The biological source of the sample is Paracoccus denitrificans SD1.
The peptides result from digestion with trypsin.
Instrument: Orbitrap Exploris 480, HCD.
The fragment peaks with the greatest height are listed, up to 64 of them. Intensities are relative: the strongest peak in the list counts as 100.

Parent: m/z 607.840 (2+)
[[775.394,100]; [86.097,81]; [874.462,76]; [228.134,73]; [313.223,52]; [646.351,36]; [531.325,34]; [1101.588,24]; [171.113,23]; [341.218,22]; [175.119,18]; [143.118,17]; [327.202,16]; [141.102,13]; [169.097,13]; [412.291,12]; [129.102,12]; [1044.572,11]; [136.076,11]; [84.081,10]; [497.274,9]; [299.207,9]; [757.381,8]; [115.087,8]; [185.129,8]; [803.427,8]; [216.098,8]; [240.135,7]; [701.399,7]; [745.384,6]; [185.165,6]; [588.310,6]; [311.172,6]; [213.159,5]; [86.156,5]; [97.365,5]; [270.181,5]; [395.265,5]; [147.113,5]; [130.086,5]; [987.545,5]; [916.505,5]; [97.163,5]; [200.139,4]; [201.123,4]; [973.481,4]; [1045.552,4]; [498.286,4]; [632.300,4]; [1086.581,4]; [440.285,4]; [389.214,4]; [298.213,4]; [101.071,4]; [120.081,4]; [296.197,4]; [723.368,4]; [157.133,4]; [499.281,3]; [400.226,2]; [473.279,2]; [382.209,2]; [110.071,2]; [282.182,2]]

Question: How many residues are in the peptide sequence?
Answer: Residues: 12.

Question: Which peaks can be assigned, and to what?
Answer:
- 175.119: y1 +R
- 531.325: y5
- 646.351: y6 +D
- 775.394: y7 +E
- 874.462: y8 +V
- 987.545: y9 +L
- 1044.572: y10 +G
- 1101.588: y11 +G
- 171.113: b2 +LG
- 228.134: b3 +G
- 341.218: b4 +L
- 440.285: b5 +V
- 757.381: y7-H2O
- 723.368: b8-H2O
- 143.118: a2
- 200.139: a3
- 313.223: a4
- 412.291: a5
- 185.165: int(LV-CO)
- 201.123: int(SL)
- 213.159: int(LV)
- 270.181: int(GLV)
- 327.202: int(GGLV)
- 86.097: L/I immonium

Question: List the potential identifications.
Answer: LGGLVEDGSLVR
Confidence in the match: high, 99%
Could also be: -

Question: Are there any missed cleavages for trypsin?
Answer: Missed cleavages: none.

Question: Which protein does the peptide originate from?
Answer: Cytochrome c-type biogenesis protein CcmE (ccmE, A1B946), residues 57 to 68.

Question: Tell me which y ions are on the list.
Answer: y1, y5, y6, y7, y8, y9, y10 and y11.